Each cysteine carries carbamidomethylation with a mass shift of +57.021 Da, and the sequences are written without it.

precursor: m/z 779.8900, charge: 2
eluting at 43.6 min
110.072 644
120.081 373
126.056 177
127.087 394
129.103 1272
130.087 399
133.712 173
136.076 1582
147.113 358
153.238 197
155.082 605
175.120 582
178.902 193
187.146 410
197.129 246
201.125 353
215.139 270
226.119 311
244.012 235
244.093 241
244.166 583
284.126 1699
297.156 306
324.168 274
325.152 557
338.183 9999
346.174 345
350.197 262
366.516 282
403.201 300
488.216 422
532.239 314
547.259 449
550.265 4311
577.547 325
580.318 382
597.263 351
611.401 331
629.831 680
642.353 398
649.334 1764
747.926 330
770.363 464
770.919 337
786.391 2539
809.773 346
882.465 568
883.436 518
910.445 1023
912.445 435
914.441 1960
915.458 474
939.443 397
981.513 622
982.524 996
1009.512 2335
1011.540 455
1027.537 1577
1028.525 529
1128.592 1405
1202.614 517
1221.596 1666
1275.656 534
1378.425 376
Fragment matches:
y1 175.12
y2 338.18
y4 550.27
y5 649.33
y6 786.39
y8 1027.54
y9 1128.59
y10 1275.66
b2 155.08
b3 284.13
b5 532.24
b8 910.45
b9 1009.51
b11 1221.60
a2 127.09
internal TL-CO 187.15
internal VP 197.13
internal TL 215.14
H immonium 110.07
F immonium 120.08
Y immonium 136.08
Leading candidate: GPQ[+0.9840]FTLQHVPDYR 0.99
Modified residues: deamidation on Q3; Monoisotopic mass: 1557.7576 Da; Error: +5.0 ppm; Matched intensity: 64%; Observed mass: 1557.765 Da

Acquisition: Source organism: Homo sapiens. Fragmentation mode: HCD.